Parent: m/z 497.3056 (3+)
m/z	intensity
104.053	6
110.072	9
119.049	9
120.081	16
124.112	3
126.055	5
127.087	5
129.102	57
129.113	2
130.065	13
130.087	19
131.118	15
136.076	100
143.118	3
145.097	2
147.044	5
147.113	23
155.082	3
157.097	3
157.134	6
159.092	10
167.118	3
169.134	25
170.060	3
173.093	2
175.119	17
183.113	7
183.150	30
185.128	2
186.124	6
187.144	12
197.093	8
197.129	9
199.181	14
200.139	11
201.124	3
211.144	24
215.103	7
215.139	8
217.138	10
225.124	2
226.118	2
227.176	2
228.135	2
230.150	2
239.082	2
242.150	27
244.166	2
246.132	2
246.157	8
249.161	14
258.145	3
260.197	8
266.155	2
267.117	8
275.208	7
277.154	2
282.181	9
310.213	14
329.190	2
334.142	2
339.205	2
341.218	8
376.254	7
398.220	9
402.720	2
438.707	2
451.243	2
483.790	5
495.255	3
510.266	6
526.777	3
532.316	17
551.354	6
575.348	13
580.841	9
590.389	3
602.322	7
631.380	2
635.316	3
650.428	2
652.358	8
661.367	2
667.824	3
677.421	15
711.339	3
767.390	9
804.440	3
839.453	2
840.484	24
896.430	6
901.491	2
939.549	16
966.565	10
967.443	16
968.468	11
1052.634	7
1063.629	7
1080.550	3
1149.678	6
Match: LQVPLVYSTLTKK (0.99)
Mods: none | Formula: C70H120N16O19 | Monoisotopic mass: 1488.8916 Da | Mass error: +2.3 ppm | Backbone bonds with an ion: 10 of 12 | Organism: Dreissena polymorpha | Measured neutral mass: 1488.895 Da
Fragment ions: 129.10: y1-18; 130.09: y1-17; 136.08: imm(Y); 147.11: y1; 225.12: b2-17; 242.15: b2; 275.21: y2; 310.21: int VPL; 341.22: b3; 376.25: y3; 551.35: b5; 575.35: y10^2; 590.39: y5; 650.43: b6; 677.42: y6; 840.48: y7; 939.55: y8; 1052.63: y9; 1149.68: y10

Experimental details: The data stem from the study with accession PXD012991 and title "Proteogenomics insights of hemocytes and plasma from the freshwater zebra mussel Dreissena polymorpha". The sample material stems from Dreissena polymorpha. Proteins run briefly into SDS-PAGE, excised as a single band, trypsin digested; peptides analysed by LC-MS/MS on a Q Exactive HF. enzyme=trypsin.